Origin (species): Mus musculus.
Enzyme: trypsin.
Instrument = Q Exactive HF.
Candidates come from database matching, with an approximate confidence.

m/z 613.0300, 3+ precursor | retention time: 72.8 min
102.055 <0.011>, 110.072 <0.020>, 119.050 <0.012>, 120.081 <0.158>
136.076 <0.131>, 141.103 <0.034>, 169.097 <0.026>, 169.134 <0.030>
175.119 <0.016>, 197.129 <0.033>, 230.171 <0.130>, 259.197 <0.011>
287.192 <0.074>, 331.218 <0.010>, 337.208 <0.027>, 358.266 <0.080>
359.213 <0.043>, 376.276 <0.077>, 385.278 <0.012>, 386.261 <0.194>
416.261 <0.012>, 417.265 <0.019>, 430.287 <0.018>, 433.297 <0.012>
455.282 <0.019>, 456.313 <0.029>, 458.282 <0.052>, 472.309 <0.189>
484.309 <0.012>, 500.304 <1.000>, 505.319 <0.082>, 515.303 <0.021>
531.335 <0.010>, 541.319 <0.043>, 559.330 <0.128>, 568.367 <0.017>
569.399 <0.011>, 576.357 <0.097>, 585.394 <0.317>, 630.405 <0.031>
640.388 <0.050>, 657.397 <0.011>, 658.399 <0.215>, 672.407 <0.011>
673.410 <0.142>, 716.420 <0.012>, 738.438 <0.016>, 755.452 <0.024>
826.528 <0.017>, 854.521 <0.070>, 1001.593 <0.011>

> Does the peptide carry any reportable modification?
Yes, it is modified: a TMT 6/10/11-plex tag on the N-terminus and a TMT 6/10/11-plex tag on K12.

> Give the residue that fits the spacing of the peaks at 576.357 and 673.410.
Gap of 97.053 observed, consistent with residue mass 97.053 for proline (P).

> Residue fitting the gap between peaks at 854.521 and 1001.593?
The gap comes to 147.072. The residue that fits is phenylalanine (F), residue mass 147.068.

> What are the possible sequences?
(+229.16)-EVTVPVFYPAEK(+229.16)
Certainty: probable, 90%
Alternative assignments: none

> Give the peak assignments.
b4 (658.399) | F immonium (120.081) | y4 (673.410) | Y immonium (136.076) | whole tag (230.171) | b3 (559.330) | y3 (576.357) | y2 (505.319) | y1-H2O (358.266) | y1 (376.276) | b6 (854.521) | b2 (458.282) | b4-H2O (640.388) | b3-H2O (541.319) | b1 (359.213) | a4 (630.405) | y4^2 (337.208) | b5 (755.452) | a2 (430.287) | a6 (826.528) | b7 (1001.593) | E immonium (102.055) | a1 (331.218) | a3 (531.335)

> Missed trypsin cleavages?
None.

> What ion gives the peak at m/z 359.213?
It is b1 at m/z 359.213: the first residue (E), charge 1+.